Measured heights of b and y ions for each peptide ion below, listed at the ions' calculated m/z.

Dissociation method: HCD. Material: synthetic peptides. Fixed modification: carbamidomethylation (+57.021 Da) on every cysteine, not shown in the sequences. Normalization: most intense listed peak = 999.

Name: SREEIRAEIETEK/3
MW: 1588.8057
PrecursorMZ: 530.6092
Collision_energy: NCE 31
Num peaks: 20
147.1128 320 y1
244.1404 20 b2
276.1554 60 y2
373.1830 30 b3
377.2031 100 y3
386.2090 50 b6++
486.2489 120 b8++
502.2256 280 b4
506.2457 30 y4
542.7909 130 b9++
544.8010 470 y9++
607.3122 500 b10++
609.3223 20 y10++
615.3097 20 b5
619.3297 40 y5
657.8361 320 b11++
673.8436 80 y11++
722.3574 999 b12++
748.3723 20 y6
819.4094 30 y7

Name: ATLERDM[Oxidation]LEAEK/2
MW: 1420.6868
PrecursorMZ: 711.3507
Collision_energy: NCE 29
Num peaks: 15
147.1128 889 y1
173.0921 90 b2
276.1554 549 y2
347.1925 819 y3
476.2351 90 y4
538.2581 130 b9++
573.7766 90 b10++
625.3083 110 y10++
686.3468 380 b6
736.3546 130 y6
833.3822 210 b7
946.4662 250 b8
1075.5088 809 b9
1146.5459 759 b10
1275.5885 999 b11

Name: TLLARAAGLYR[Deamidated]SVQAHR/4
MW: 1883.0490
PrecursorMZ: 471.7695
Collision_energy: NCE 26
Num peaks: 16
175.1190 50 y1
215.1390 230 b2
305.6746 10 y5++
312.1779 40 y2
349.1906 100 y6++
383.2150 80 y3
427.7332 20 y7++
509.2649 20 y8++
511.2736 200 y4
519.6183 130 y14+++
557.3130 999 y15+++
595.0077 100 y16+++
610.3420 60 y5
697.3740 230 y6
754.4570 20 b8
854.4591 20 y7

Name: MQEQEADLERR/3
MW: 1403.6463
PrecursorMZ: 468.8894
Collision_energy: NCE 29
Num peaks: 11
166.1137 30 y2++
175.1190 60 y1
260.1064 120 b2
287.1770 140 y4++
331.2201 70 y2
380.2090 90 y6++
389.1489 20 b3
444.7303 80 y7++
508.7596 210 y8++
573.2809 999 y9++
637.3102 529 y10++